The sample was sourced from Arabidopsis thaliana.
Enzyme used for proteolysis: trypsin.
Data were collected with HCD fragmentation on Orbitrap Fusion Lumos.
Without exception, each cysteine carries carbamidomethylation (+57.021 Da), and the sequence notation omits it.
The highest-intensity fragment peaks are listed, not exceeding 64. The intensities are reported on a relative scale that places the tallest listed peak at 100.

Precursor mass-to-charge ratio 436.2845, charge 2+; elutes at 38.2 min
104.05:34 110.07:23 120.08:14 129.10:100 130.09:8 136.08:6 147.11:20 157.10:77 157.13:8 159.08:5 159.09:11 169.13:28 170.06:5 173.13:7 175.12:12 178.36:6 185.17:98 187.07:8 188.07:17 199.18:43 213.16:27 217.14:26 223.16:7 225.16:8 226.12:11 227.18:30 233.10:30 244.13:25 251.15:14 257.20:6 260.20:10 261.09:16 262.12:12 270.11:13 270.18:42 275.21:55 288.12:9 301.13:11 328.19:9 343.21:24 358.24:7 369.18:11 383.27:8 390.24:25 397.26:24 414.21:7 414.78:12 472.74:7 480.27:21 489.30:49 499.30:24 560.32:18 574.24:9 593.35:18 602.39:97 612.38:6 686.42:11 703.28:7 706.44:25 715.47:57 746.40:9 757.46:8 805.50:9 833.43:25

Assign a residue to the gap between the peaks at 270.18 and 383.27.
The two peaks differ by 113.09; this matches leucine or isoleucine (L/I), residue mass 113.08.

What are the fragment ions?
a1 (129.10) | y1-NH3 (130.09) | y1 (147.11) | b1 (157.10) | y2-H2O (257.20) | b2 (270.18) | y2 (275.21) | int LVD (328.19) | y6(2+) (358.24) | b3 (383.27) | y3 (390.24) | y4 (489.30) | y5 (602.39) | y6 (715.47)

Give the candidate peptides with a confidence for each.
1) (carb)-LLLVDKK 0.90

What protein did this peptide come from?
Chaperonin 60 subunit beta 1, chloroplastic (CPN60B1, P21240), residues 274 to 280 (shared; other genes: 8).

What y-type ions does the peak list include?
y1, y2, y3, y4, y5 and y6.